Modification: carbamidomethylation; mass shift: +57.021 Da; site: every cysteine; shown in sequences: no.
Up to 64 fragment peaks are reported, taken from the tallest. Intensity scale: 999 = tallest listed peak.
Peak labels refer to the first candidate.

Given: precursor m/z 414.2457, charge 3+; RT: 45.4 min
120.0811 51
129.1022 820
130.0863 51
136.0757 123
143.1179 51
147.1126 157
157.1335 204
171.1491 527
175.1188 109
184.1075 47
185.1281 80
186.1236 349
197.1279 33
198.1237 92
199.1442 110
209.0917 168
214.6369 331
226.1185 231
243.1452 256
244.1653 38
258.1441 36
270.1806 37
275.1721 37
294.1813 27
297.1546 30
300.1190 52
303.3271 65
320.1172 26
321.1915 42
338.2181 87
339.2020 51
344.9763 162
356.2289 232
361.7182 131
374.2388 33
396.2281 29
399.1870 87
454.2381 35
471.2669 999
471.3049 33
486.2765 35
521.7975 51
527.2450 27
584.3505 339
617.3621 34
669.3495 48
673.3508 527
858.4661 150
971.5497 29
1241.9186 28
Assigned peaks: y1+ 147.11; y2+ 275.17; y3+ 374.24; y6+ 673.35; y8+ 858.47; y9+ 971.55; y9++ 486.28; y10++ 521.80; b2+ 199.14; b3+ 270.18; y1-H2O+ 129.10; y1-NH3+ 130.09; y2-NH3+ 258.14; y3-H2O+ 356.23; a2+ 171.15; int PSD 300.12; int PSDV 399.19; int PSDVQ 527.25
Possible identities:
1. VVALGKPSDVQK	firm, 99%
Mods: none
Formula: C55H97N15O17
Mass error: -2.7 ppm
Intensity explained: 41%
Precursor neutral mass: 1239.715 Da
Order taken from the database: G5-K6, P7-D9

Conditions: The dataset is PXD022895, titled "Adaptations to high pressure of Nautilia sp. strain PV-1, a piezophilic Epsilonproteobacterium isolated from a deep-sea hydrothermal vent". The sample under study is from Nautilia sp. PV-1. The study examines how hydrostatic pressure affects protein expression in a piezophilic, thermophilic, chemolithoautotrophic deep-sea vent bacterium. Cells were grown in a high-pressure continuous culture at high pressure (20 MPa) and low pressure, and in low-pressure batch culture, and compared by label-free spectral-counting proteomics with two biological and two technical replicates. Cells lysed in Laemmli buffer with sonication and urea, SDS-PAGE gel bands trypsin-digested, peptides desalted on a precolumn and separated on a 75 µm nano column; label-free spectral counting on Q Exactive HF with nanoelectrospray. Experimental condition: strain: PV-1; material: cells; genome: NZ_CP026530. The proteins had been digested by trypsin. The instrument was Q Exactive HF.